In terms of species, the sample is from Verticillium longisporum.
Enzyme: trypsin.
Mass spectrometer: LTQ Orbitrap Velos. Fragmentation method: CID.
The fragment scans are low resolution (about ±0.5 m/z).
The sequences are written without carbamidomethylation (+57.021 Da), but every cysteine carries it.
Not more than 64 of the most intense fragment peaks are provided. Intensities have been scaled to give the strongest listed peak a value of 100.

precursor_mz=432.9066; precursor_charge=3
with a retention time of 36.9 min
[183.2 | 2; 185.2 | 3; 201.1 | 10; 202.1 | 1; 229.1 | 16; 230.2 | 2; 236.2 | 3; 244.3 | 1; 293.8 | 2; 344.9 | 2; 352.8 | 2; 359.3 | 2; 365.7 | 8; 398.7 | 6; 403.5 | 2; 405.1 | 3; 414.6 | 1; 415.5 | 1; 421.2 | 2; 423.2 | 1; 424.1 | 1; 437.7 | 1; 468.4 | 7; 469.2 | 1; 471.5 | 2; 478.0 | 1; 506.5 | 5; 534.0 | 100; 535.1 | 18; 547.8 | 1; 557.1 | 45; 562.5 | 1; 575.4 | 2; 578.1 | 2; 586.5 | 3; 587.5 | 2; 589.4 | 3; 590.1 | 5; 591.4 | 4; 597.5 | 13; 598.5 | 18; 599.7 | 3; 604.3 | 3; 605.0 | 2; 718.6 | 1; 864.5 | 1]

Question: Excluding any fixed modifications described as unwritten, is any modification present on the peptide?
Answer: The answer is no.

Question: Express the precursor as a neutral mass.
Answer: With 1.00728 as the proton mass, (m/z − 1.00728) × 3 = 1295.698 Da.

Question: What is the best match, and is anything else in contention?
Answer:
* ALTGIHIWGSGGK | firm, 99%

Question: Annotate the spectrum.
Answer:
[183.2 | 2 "unknown"; 185.2 | 3 "b2"; 201.1 | 10 "unknown"; 202.1 | 1 "unknown"; 229.1 | 16 "b5(2+)"; 230.2 | 2 "unknown"; 236.2 | 3 "unknown"; 244.3 | 1 "unknown"; 293.8 | 2 "unknown"; 344.9 | 2 "unknown"; 352.8 | 2 "y7(2+)"; 359.3 | 2 "unknown"; 365.7 | 8 "unknown"; 398.7 | 6 "unknown"; 403.5 | 2 "unknown"; 405.1 | 3 "y5"; 414.6 | 1 "unknown"; 415.5 | 1 "unknown"; 421.2 | 2 "unknown"; 423.2 | 1 "unknown"; 424.1 | 1 "unknown"; 437.7 | 1 "unknown"; 468.4 | 7 "unknown"; 469.2 | 1 "unknown"; 471.5 | 2 "unknown"; 478.0 | 1 "unknown"; 506.5 | 5 "y10(2+)"; 534.0 | 100 "unknown"; 535.1 | 18 "unknown"; 547.8 | 1 "unknown"; 557.1 | 45 "y11(2+)"; 562.5 | 1 "unknown"; 575.4 | 2 "b6-H2O"; 578.1 | 2 "unknown"; 586.5 | 3 "unknown"; 587.5 | 2 "unknown"; 589.4 | 3 "unknown"; 590.1 | 5 "unknown"; 591.4 | 4 "y6"; 597.5 | 13 "unknown"; 598.5 | 18 "unknown"; 599.7 | 3 "unknown"; 604.3 | 3 "unknown"; 605.0 | 2 "unknown"; 718.6 | 1 "unknown"; 864.5 | 1 "unknown"]

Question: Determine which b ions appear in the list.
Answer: b2 and b5.

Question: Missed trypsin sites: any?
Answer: The peptide contains none.